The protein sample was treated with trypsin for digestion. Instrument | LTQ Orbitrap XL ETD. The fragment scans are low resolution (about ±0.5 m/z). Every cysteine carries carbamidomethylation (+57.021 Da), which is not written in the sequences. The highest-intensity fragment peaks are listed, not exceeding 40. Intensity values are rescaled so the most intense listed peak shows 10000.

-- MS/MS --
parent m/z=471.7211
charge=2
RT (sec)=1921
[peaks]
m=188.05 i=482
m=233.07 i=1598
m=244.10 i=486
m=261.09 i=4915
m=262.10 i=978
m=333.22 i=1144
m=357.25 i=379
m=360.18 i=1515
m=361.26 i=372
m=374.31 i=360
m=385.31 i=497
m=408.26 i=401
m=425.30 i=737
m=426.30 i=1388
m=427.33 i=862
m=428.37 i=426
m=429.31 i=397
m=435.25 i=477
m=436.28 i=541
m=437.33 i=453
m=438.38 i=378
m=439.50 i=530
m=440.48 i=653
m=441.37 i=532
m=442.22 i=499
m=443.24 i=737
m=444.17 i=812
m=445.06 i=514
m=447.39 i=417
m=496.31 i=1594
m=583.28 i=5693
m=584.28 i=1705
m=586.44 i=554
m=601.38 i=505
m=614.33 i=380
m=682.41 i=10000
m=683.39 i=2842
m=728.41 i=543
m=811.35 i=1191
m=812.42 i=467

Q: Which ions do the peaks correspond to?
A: y3 +ASR at 333.22; y4 +Y at 496.31; y5 +S at 583.28; y6 +V at 682.41; y7 +E at 811.35; b2 +ME at 261.09; b3 +V at 360.18; a2 at 233.07; b3 isotope at 361.26; y5 isotope at 584.28; y6 isotope at 683.39; y7 isotope at 812.42

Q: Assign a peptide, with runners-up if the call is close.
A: MEVSYASR
Match probability: 99%

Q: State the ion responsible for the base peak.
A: For m/z 682.41, the assignment is y6: the last 6 residues (VSYASR), charge 1+.

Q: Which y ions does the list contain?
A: y3, y4, y5, y6 and y7.

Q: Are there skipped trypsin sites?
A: No, none.

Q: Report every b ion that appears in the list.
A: b2 and b3.